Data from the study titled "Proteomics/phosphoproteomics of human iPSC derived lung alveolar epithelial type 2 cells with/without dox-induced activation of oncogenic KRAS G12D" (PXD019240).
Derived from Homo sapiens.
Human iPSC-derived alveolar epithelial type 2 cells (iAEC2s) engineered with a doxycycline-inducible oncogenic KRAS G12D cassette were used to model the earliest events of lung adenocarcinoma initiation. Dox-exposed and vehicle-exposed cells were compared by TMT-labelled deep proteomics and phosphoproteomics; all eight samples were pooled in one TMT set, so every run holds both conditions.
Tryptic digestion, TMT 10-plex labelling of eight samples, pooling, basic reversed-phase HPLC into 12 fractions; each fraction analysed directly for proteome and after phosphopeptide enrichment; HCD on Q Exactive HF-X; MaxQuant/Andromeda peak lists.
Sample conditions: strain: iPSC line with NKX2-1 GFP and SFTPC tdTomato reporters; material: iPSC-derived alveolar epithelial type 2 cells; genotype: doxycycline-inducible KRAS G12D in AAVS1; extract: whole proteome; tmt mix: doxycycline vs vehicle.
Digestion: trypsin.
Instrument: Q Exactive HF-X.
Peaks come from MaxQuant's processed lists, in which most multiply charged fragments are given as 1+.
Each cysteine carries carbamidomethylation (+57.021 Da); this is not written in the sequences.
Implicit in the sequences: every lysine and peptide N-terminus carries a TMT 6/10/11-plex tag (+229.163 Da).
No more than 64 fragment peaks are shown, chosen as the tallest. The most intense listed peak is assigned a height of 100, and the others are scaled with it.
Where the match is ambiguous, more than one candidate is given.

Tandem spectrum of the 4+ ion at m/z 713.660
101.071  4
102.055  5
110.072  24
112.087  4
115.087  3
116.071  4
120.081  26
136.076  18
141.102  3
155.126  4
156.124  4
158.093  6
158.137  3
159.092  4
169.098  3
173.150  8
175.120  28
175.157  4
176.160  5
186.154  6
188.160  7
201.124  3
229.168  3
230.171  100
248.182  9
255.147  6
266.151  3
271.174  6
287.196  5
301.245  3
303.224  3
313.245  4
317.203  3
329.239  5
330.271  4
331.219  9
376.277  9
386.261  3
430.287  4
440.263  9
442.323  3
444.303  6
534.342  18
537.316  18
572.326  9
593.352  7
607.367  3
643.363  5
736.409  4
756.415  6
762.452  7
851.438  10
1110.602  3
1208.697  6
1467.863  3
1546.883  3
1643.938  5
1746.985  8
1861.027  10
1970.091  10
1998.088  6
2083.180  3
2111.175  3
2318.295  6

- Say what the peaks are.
  175.120	y1 +R
534.342	y4 +VFL
762.452	y6 +LD
1546.883	y11
1643.938	y12 +P
331.219	b1 +T
444.303	b2 +L
607.367	b3 +Y
736.409	b4 +E
851.438	b5 +D
1208.697	b6 +K
2318.295	b14
158.093	y1-NH3
271.174	y2-NH3
303.224	a1
102.055	imm. E
112.087	imm. R-NH3
120.081	imm. F
136.076	imm. Y
230.171	intact tag

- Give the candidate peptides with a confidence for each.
  TLYEDKPPNTKDLDVFLR
Confidence: 0.99